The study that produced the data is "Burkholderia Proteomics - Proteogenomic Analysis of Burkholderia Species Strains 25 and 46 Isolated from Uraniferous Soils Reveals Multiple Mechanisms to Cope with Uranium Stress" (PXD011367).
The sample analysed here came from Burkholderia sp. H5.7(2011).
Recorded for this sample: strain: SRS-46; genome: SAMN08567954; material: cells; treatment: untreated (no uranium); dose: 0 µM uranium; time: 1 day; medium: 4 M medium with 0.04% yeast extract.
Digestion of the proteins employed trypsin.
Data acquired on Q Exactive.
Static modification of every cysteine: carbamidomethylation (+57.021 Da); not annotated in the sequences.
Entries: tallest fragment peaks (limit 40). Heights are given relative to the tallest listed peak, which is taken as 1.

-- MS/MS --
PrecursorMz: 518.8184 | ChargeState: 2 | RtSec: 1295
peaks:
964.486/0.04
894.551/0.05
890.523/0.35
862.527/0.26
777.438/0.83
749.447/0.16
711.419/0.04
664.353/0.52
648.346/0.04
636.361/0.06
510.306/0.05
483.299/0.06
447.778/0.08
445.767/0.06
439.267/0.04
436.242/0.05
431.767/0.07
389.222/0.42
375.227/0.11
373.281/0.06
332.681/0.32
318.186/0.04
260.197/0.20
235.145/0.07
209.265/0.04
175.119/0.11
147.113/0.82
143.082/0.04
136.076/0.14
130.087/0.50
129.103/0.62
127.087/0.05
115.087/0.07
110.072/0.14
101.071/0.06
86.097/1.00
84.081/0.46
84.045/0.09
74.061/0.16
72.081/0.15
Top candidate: AAHRVELIK (0.99)
PTMs: none; Formula: C46H81N15O12; Monoisotopic mass: 1035.6189 Da; Matched intensity: 88%; Backbone bonds with an ion: 6 of 8; Observed mass: 1035.622 Da; Order not fixed by the main ion series: H3-R4, V5-E6
Labelled peaks: 86.097: imm L/I | 777.438: b7 | 147.113: y1 | 129.103: y1-18 | 664.353: b6 | 130.087: y1-17 | 84.081: imm K-17 | 389.222: b7^2 | 890.523: b8 | 332.681: b6^2 | 862.527: a8 | 260.197: y2 | 749.447: a7 | 72.081: imm V | 110.072: imm H | 84.045: imm E-18 | 447.778: y7^2 | 115.087: a2 | 483.299: y8^2 | 636.361: a6 | 373.281: y3 | 445.767: b8^2 | 436.242: b4 | 510.306: prec-17^2 | 894.551: y7 | 439.267: y7-17^2 | 143.082: b2